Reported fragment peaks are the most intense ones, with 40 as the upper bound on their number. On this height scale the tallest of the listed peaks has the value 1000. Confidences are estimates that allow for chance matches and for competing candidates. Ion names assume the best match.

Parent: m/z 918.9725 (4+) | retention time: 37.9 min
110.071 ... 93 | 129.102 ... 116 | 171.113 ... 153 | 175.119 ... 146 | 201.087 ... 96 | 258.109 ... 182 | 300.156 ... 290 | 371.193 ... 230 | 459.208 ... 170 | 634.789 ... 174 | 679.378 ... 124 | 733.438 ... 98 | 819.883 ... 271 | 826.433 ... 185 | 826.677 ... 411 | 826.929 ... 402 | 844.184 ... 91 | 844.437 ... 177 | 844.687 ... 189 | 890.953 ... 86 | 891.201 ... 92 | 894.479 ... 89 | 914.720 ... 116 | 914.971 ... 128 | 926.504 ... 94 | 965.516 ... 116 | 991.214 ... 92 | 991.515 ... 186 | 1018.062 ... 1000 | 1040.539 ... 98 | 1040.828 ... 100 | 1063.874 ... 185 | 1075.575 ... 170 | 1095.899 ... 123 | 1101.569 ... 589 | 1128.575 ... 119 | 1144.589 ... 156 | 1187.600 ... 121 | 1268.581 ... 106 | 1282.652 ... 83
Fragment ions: {"175.119": "y1 +R", "733.438": "y12^2", "1018.062": "y19^2", "1075.575": "y20^2 +D", "1101.569": "y30^3", "844.184": "y31^4 +A", "171.113": "b2 +LG", "300.156": "b3 +E", "371.193": "b4 +A", "819.883": "b15^2", "914.720": "parent-NH3^4", "201.087": "int. EA", "258.109": "int. GEA", "110.071": "Imm-H", "844.437": "y31^4 iso1", "844.687": "y31^4 iso2", "914.971": "parent-NH3^4 iso1"}
Matches:
#1 LGEAPSFGHTIFEHDPSGAAADAYLKAAREFIKR [tentative, 60%]
Measured neutral mass: 3671.861 Da

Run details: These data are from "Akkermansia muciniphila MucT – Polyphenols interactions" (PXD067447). The sample analysed here came from Akkermansia muciniphila ATCC BAA-835. The sample: strain: MucT (ATCC BAA-835); material: cells; medium: basal medium; treatment: vehicle control; time: 12 h. Cleaved with trypsin. Spectra were acquired by HCD fragmentation; the instrument was Orbitrap Exploris 480.